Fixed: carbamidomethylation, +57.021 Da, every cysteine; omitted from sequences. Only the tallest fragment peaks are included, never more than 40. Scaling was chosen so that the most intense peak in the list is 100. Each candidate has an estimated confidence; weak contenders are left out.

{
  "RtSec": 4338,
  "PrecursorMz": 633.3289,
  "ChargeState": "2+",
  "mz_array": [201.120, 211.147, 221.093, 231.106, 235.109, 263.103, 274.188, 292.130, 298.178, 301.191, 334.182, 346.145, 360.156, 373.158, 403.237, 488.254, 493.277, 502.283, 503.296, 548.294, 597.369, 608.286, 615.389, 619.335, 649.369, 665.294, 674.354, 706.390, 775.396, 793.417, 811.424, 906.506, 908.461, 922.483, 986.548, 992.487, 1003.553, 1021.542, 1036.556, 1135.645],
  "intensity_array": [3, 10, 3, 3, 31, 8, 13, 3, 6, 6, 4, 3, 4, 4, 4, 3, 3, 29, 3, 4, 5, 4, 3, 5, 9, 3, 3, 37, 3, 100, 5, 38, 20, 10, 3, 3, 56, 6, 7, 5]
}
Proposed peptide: DFPLSGFVEVR
P(correct): 99%
Theoretical neutral mass: 1264.6452 Da
Bonds covered: 6 of 10
Measured neutral mass: 1264.643 Da
Annotated peaks:
274.19,y2 +VR
649.37,y5 +FVE
706.39,y6 +G
793.42,y7 +S
906.51,y8 +L
1003.55,y9 +P
502.28,y9^2
263.10,b2 +DF
360.16,b3 +P
493.28,y9-H2O^2
235.11,a2
292.13,internal-SGF
298.18,internal-PLS

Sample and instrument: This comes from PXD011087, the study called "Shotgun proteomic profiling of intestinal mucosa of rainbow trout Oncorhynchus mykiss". This one is from Oncorhynchus mykiss. Conditions of this sample: material: posterior intestinal mucosa; treatment: Yersinia ruckeri biotype 2 (A7959-11) bath exposure; time: 3 days post exposure; extract: FASP tryptic digest. Protein cleavage by trypsin. The instrument was TripleTOF 5600.